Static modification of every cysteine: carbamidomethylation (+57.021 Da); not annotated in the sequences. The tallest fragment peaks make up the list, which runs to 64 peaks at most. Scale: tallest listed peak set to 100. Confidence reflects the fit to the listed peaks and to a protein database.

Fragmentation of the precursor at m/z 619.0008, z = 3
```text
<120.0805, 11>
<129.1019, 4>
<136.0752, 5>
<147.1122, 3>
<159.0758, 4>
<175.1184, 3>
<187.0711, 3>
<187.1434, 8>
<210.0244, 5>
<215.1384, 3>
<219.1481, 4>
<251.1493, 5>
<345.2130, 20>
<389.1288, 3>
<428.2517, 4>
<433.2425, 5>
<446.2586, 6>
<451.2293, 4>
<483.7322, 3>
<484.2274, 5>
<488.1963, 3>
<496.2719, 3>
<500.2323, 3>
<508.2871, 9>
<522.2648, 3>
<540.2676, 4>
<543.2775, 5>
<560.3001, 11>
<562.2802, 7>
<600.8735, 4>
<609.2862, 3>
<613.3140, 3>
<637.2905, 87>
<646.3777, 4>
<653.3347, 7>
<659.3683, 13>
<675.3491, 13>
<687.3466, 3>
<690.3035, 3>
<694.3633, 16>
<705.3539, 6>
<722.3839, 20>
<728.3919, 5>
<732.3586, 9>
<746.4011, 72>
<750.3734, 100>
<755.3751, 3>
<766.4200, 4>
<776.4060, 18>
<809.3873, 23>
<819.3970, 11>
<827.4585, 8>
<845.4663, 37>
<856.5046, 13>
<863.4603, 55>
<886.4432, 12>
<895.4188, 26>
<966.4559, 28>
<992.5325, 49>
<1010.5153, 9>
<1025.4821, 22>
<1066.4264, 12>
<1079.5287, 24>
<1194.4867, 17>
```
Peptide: HLAEADIIFVSVNTPTK
ID confidence: confident, 99%
Other contenders: none in contention
Elemental formula: C84H135N21O26; Monoisotopic mass: 1853.9887 Da; Error: -4.4 ppm; Explained intensity: 60%; Bonds covered: 13 of 16; Protein match: UDP-glucose 6-dehydrogenase (PPAR00522_LOCUS13861, A0A7S0YIZ8); Residues: 74-90; Precursor neutral mass: 1853.981 Da
Peak assignments: 147.1122 (y1), 345.2130 (y3), 446.2586 (y4), 560.3001 (y5), 659.3683 (y6), 746.4011 (y7), 845.4663 (y8), 992.5325 (y9), 251.1493 (b2), 451.2293 (b4), 522.2648 (b5), 637.2905 (b6), 750.3734 (b7), 863.4603 (b8), 129.1019 (y1-H2O), 428.2517 (y4-H2O), 543.2775 (y5-NH3), 728.3919 (y7-H2O), 827.4585 (y8-H2O), 732.3586 (b7-H2O), 722.3839 (a7), 433.2425 (int FVSV), 120.0805 (F immonium)
Another precursor seems to contribute: DASDVAQDFQTLESAQK, 3+, precursor 618.29. Ions: 187.0711 (b2), 389.1288 (b4), 488.1963 (b5), 562.2802 (y5), 776.4060 (y7)

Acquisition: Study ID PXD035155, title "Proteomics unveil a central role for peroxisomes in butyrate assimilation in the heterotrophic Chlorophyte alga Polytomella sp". The analysed material came from Polytomella sp. SAG 198.80. Enzymatic digestion was performed using trypsin. Note that the instrument was Q Exactive HF.